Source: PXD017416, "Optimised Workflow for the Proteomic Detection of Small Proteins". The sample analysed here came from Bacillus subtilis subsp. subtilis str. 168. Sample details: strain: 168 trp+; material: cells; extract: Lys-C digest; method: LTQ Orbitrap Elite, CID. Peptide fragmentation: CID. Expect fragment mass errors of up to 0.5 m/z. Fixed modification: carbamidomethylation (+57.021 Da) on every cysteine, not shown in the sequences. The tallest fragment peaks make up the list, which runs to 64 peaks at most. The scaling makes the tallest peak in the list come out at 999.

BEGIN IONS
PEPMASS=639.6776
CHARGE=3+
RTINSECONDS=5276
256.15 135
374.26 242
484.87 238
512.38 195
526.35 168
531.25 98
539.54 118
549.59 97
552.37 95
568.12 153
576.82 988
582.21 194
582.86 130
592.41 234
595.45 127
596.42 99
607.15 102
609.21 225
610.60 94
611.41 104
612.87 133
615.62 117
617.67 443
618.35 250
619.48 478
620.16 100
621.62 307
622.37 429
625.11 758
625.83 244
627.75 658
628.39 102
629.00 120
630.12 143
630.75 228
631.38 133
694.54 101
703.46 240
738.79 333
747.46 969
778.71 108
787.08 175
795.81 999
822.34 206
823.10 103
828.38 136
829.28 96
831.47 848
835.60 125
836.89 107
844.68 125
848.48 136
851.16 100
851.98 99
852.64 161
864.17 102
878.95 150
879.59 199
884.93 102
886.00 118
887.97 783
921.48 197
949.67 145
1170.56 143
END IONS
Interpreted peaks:
y_7+	747.46
y_7++	374.26
y_8+ +T	848.48
y_9+ +T	949.67
y_11++ +NR	610.60
y_13++ +EG	703.46
y_14++ +A	738.79
y_15++ +N	795.81
y_15+++	531.25
y_16++ +A	831.47
y_17++ +I	887.97
b_2+ +[+43.0058]-VI	256.15
b_5+ +ANA	512.38
b_9++	484.87
b_11+ +TT	1170.56
b_17++	886.00
b_11-H2O++	576.82
Peptide candidates:
1. [+43.0058]-VIANAEGNRTTPSVVAFK (0.75)
2. none of these (0.25)